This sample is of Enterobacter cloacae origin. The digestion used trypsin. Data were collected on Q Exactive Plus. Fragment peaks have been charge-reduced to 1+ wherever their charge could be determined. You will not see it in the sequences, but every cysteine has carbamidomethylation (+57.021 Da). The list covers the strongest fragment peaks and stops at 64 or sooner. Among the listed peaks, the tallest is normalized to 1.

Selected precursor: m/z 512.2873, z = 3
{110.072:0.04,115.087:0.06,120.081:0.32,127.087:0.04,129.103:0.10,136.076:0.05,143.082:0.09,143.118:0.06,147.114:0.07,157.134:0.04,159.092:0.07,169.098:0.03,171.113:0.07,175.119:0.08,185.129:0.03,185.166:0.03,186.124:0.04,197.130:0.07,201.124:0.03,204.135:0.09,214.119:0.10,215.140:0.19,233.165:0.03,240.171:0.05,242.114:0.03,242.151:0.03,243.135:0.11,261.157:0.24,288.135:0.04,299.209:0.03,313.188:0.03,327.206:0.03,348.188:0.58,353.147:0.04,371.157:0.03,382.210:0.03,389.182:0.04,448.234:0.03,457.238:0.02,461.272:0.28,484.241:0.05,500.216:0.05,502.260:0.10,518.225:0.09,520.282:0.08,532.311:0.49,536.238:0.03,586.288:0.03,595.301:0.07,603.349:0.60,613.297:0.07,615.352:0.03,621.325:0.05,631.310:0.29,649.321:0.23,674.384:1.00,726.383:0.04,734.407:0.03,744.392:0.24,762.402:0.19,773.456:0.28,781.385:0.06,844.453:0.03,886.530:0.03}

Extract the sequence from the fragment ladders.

The precursor at m/z 512.2873 with charge 3+ has a neutral mass of 1533.840 Da.

y series read C-terminus first; origin at water plus a proton (19.018):
y1 147.114: +128.096 = K
y2 204.135: +57.021 = G
y3 261.157: +57.022 = G
y4 348.188: +87.031 = S
y5 461.272: +113.084 = L/I
y6 532.311: +71.039 = A
y7 603.349: +71.038 = A
y8 674.384: +71.035 = A
y9 773.456: +99.072 = V
y10 886.530: +113.074 = L/I
Interval from the last y ion to the full peptide (MH+): 648.32 = a gap (residues unknown)

The b ladder begins at 1.007 (a proton) and is read from the N-terminus:
b2 243.135: +242.128 = possibly E + L/I, or K + N (order not shown)
b ion 649.321: +406.186 = a gap (residues unknown)
b ion 762.402: +113.081 = L/I

The steps fix <gap 242.128><gap 406.186>LVAAALSGGK, where a mass stands for residues that they leave open. I and L are not distinguished.

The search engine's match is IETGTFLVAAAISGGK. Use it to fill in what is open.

IE accounts for the 242.128 gap (calc. 242.127).
TGTF accounts for the 406.186 gap (calc. 406.185).
Calculated mass 1533.840 Da; observed 1533.840 Da.

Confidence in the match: very high
Assigned peaks: 147.114 is y1 +K, 204.135 is y2 +G, 261.157 is y3 +G, 348.188 is y4 +S, 461.272 is y5 +I, 532.311 is y6 +A, 603.349 is y7 +A, 674.384 is y8 +A, 773.456 is y9 +V, 886.530 is y10 +L, 243.135 is b2 +IE, 649.321 is b6, 762.402 is b7 +L, 129.103 is y1-18, 186.124 is y2-18, 484.241 is b5-18, 631.310 is b6-18, 744.392 is b7-18, 215.140 is a2, 621.325 is a6, 734.407 is a7, 115.087 is int. AA-28, 143.082 is int. AA, 143.118 is int. VA-28, 157.134 is int. AI-28, 171.113 is int. VA, 185.129 is int. AI, 201.124 is int. IS, 214.119 is int. AAA, 242.151 is int. VAA, 313.188 is int. VAAA, 327.206 is int. AAAI, 120.081 is F immonium